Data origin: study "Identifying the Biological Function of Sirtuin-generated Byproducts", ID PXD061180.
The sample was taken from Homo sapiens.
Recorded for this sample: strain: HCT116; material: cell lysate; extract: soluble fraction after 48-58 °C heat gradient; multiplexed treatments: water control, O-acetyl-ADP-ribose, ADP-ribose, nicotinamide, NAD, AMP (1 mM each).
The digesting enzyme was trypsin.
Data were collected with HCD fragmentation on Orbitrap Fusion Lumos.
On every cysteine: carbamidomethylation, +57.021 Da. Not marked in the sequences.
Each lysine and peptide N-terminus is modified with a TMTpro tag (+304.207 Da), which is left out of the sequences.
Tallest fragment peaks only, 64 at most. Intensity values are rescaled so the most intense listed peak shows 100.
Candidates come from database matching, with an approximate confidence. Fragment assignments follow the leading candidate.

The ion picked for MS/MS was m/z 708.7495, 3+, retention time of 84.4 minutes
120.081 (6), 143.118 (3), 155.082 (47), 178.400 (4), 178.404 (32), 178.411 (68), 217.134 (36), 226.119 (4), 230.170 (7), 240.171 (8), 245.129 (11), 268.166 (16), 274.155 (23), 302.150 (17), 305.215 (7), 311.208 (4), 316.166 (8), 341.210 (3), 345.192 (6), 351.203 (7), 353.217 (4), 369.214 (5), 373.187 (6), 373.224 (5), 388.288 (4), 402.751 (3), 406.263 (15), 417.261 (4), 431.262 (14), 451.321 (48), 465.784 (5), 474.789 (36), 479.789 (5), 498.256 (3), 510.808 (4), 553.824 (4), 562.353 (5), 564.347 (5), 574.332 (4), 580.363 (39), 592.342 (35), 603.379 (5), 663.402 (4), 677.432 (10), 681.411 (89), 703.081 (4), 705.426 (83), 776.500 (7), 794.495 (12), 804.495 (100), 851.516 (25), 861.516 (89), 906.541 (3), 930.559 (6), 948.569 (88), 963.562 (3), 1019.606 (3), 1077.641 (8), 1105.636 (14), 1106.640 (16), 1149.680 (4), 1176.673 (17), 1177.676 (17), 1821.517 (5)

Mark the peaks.
451.321 y1 +K, 580.363 y2 +E, 681.411 y3 +T, 341.210 y3++, 794.495 y4 +I, 851.516 y5 +G, 948.569 y6 +P, 474.789 y6++, 1019.606 y7 +A, 406.263 b1 +T, 592.342 b2 +W, 705.426 b3 +L, 804.495 b4 +V, 861.516 b5 +G, 1105.636 b7 +PF, 1176.673 b8 +A, 562.353 y2-H2O, 663.402 y3-H2O, 417.261 y5-H2O++, 930.559 y6-H2O, 465.784 y6-H2O++, 574.332 b2-H2O, 564.347 a2, 677.432 a3, 776.500 a4, 1077.641 a7, 703.081 parent-NH3+++, 155.082 internal GP, 217.134 internal PF-CO, 226.119 internal APG, 245.129 internal PF, 268.166 internal PGI, 302.150 internal GPF, 316.166 internal PFA, 369.214 internal PGIT, 373.187 internal GPFA, 498.256 internal PGITE, 120.081 Imm-F, 305.215 cleaved tag, 1106.640 b7 iso1, 1177.676 b8 iso1

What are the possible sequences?
TWLVGPFAPGITEK
Confidence: very high, 99%
Lower-ranked matches: nothing close